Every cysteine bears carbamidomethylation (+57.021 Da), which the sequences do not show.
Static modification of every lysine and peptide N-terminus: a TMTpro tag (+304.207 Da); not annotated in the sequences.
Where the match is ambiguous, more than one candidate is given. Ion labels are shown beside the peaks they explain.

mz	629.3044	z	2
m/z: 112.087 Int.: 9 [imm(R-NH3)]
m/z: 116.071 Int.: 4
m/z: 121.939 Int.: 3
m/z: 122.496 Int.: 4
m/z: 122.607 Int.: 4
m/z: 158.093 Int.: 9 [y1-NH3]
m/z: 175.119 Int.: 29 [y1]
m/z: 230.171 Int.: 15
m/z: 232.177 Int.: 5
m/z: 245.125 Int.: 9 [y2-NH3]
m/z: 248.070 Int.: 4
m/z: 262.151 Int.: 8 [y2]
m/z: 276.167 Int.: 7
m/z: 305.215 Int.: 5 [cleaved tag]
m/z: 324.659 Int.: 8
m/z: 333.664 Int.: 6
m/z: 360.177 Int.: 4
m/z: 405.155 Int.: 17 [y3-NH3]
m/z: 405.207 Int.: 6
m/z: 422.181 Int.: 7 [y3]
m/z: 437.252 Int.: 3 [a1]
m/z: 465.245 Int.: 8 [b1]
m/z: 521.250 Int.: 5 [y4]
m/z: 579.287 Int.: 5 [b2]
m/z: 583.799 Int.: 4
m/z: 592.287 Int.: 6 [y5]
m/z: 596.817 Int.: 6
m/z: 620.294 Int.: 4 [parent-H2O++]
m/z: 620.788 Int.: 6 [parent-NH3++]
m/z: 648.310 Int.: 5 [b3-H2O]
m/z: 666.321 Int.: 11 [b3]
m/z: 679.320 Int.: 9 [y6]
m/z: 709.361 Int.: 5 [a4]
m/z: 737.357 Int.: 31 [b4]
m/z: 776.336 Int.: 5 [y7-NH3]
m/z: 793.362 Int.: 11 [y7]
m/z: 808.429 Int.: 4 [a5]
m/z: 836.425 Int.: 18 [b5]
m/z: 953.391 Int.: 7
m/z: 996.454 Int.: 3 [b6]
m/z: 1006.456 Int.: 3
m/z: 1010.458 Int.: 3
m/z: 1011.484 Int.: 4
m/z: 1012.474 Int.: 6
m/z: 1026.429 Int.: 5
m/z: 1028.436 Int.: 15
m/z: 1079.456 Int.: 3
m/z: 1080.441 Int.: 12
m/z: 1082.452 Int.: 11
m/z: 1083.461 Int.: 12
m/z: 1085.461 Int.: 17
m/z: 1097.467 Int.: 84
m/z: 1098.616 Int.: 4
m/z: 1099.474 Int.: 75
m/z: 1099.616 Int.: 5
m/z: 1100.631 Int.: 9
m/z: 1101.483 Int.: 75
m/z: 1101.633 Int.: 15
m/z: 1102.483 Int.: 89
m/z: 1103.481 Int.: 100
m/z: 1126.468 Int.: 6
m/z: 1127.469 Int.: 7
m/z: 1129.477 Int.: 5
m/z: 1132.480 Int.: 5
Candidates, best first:
1. CNSAVCSR [secure, 99%]
Mods: only the fixed ones | Molecular formula: C42[13C]7H85N15[15N]2O17S2 | Precursor mass error: +1.3 ppm | Cleavages seen: 7 of 7 | Measured neutral mass: 1256.594 Da

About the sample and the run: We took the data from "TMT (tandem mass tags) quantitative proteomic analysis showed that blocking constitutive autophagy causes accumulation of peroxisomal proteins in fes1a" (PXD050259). This one is from Arabidopsis thaliana. Sample details: material: seedlings; medium: MS solid medium. Digestion: trypsin. The instrument in this experiment was Q Exactive HF; ions were fragmented by HCD.